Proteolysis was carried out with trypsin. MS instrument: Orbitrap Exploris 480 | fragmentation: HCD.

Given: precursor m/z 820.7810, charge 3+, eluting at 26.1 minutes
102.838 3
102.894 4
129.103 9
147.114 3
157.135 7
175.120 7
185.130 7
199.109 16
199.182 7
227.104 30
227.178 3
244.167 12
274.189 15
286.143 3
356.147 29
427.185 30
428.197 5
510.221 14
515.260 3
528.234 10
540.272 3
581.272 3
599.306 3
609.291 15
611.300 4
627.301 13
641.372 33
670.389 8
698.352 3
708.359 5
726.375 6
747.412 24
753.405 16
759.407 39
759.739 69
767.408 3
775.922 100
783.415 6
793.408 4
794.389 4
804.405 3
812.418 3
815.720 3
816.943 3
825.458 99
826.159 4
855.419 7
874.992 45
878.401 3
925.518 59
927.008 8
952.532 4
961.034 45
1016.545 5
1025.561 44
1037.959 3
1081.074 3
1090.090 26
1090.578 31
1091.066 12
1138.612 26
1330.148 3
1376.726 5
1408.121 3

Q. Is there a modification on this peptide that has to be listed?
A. Negative.

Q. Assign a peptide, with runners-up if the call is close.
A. LAPEEATVVGPDGAERVVPVAEVR, very high, 99%

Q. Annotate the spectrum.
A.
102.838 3 n/a
102.894 4 n/a
129.103 9 n/a
147.114 3 n/a
157.135 7 a2
175.120 7 y1
185.130 7 b2
199.109 16 PE-28 internal
199.182 7 n/a
227.104 30 PE internal
227.178 3 n/a
244.167 12 n/a
274.189 15 y2
286.143 3 n/a
356.147 29 PEE internal
427.185 30 APEE internal
428.197 5 n/a
510.221 14 n/a
515.260 3 n/a
528.234 10 PEEAT internal
540.272 3 b5
581.272 3 n/a
599.306 3 n/a
609.291 15 n/a
611.300 4 b6
627.301 13 PEEATV internal
641.372 33 y12^2
670.389 8 y6
698.352 3 n/a
708.359 5 n/a
726.375 6 n/a
747.412 24 y14^2
753.405 16 n/a
759.407 39 y22^3
759.739 69 y22^3+i
767.408 3 y15-17^2
775.922 100 y15^2
783.415 6 n/a
793.408 4 b8-18
794.389 4 n/a
804.405 3 n/a
812.418 3 n/a
815.720 3 n/a
816.943 3 y16-17^2
825.458 99 y16^2
826.159 4 n/a
855.419 7 n/a
874.992 45 y17^2
878.401 3 n/a
925.518 59 y18^2
927.008 8 n/a
952.532 4 y19-17^2
961.034 45 y19^2
1016.545 5 y20-18^2
1025.561 44 y20^2
1037.959 3 n/a
1081.074 3 y21-18^2
1090.090 26 y21^2
1090.578 31 n/a
1091.066 12 n/a
1138.612 26 y22^2
1330.148 3 n/a
1376.726 5 n/a
1408.121 3 n/a